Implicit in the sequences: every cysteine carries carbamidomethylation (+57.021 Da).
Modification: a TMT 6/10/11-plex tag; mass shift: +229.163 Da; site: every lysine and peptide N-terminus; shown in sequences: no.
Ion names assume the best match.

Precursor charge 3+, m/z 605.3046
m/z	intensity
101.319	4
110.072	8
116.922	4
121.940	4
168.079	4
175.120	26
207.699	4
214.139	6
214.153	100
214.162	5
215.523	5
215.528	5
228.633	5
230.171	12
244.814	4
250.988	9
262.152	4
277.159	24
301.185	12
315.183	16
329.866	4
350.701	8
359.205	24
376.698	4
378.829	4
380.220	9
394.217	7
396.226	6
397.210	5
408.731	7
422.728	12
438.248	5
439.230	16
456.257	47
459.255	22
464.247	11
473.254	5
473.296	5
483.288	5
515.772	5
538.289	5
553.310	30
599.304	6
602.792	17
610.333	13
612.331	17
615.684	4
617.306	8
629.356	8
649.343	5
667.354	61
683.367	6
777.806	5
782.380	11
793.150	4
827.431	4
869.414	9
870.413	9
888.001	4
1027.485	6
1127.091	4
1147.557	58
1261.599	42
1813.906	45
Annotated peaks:
175.120 → y1
228.633 → y4 2+
230.171 → tag ion
262.152 → y2
277.159 → y5 2+
315.183 → b4 2+
350.701 → b5 2+
359.205 → y3
394.217 → b6 2+
422.728 → b7 2+
438.248 → y4-H2O
439.230 → y4-NH3
456.257 → y4
464.247 → b8-H2O 2+
473.254 → b8 2+
483.288 → b3-NH3
553.310 → y5
599.304 → prec-H2O 3+
602.792 → b11 2+
610.333 → y6
612.331 → b4-NH3
629.356 → b4
649.343 → y7-H2O
667.354 → y7
683.367 → b5-NH3
782.380 → y8
827.431 → b7-NH3
869.414 → y9
870.413 → y9 isotope
1027.485 → y11
1147.557 → b10
1261.599 → b12
1813.906 → prec
Candidate peptides:
1. RGGEASGTSDGGPPPSR 99%
Formula: C70[13C]4H121N24[15N]O28 | Neutral mass: 1812.892 Da

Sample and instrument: The sample was sourced from Homo sapiens. Conditions of this sample: strain: iPSC line with NKX2-1 GFP and SFTPC tdTomato reporters; material: iPSC-derived alveolar epithelial type 2 cells; genotype: doxycycline-inducible KRAS G12D in AAVS1; extract: whole proteome; tmt mix: doxycycline vs vehicle. Proteolysis was carried out with trypsin. Measurements were performed with Q Exactive HF-X as the instrument. These are deconvoluted peaks, so an ion of higher charge, the precursor included, can appear at its 1+ m/z.